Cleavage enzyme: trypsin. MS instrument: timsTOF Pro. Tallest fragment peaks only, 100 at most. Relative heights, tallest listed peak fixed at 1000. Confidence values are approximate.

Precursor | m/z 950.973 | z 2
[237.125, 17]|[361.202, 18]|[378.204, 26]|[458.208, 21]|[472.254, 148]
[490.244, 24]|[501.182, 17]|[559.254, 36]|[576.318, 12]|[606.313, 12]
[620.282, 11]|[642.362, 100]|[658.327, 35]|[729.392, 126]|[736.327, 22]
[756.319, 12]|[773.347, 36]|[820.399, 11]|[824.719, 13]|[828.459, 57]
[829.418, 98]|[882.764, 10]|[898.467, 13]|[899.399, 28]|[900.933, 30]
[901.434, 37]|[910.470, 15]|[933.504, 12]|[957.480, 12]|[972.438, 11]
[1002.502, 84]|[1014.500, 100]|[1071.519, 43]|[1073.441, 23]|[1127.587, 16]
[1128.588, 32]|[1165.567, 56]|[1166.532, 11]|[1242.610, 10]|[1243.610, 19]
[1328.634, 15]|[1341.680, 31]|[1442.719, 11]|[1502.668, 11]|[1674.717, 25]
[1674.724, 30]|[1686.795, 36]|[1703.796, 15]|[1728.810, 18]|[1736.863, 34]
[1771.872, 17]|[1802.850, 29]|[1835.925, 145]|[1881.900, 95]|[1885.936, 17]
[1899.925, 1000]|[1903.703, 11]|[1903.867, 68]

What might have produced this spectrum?
* ILGDC[Propionamide]YYC[Propionamide]VSGLPEAR (0.90)

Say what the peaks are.
472.254 (y4); 729.392 (y7); 642.362 (y6); 1002.502 (y9); 828.459 (y8); 1165.567 (y10); 1674.724 (y14); 899.399 (b7); 1073.441 (b8); 736.327 (b6); 501.182 (int. C[Propionamide]YY); 1328.634 (y11); 1502.668 (y12)
Looks chimeric with: VPM[Oxidation]NTVDLGQPIEEWR, 2+, precursor 950.47. Ions: 361.202 (y2); 458.208 (b4); 490.244 (y3); 559.254 (b5); 658.327 (b6); 773.347 (b7); 829.418 (y6); 957.480 (y7); 1014.500 (y8); 1071.519 (b10); 1127.587 (y9); 1242.610 (y10); 1341.680 (y11)